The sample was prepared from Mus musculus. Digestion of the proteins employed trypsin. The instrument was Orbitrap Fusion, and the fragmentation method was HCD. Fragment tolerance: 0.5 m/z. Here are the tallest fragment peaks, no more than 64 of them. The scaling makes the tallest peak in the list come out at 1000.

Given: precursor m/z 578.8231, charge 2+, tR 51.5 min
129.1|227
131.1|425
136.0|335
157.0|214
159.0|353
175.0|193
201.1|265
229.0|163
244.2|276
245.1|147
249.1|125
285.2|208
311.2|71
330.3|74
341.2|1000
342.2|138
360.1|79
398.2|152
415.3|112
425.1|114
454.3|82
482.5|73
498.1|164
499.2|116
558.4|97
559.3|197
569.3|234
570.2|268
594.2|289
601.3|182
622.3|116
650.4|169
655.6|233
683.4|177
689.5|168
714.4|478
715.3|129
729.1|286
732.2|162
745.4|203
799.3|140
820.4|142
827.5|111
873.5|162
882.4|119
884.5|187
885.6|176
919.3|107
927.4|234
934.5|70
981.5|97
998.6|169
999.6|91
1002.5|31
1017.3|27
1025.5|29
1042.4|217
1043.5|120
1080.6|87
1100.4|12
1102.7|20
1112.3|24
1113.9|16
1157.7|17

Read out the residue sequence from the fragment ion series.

The precursor sits at m/z 578.8231 with charge 2+, so the neutral mass is 1155.632 Da.

From a start of water plus a proton (19.018), the y ions read from the C-terminal end:
y2 244.2: +225.2 = a gap (could be K/Q + P, in either order)
y3 341.2: +97.0 = P
y4 454.3: +113.1 = L/I
y5 601.3: +147.0 = tentatively F, or M(+15.99)
y6 714.4: +113.1 = L/I
y7 827.5: +113.1 = L/I
y8 884.5: +57.0 = G
y9 998.6: +114.1 = N
From the last y ion to the intact peptide (MH+): 158.0 = a gap (could be A + S, or G + T, in either order)

The b ladder begins at 1.007 (a proton) and is read from the N-terminus:
b2 159.0: +158.0 = a gap (could be A + S, or G + T, in either order)
b4 330.3: +171.3 = a gap (could be G + N, in either order)

So far the sequence reads {158.0}NGLL{147.0}LP{225.2}, with masses in place of the unread parts. Each L may be isoleucine.

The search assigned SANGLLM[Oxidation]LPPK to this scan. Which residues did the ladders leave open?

158.0: SA, 158.069 by calculation
147.0: M[Oxidation], 147.035 by calculation
225.2: PK, 225.148 by calculation
The peptide's calculated mass is 1155.632 Da.

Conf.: 0.99
Marked peaks: 341.2 = y3, 714.4 = y6, 131.1 = a2, 159.0 = b2, 244.2 = y2, 129.1 = y1-H2O, 884.5 = y8, 601.3 = y5, 998.6 = y9, 799.3 = b8-NH3, 715.3 = y6 isotope, 425.1 = b5-H2O, 827.5 = y7, 981.5 = y9-NH3, 999.6 = y9 isotope, 454.3 = y4, 330.3 = b4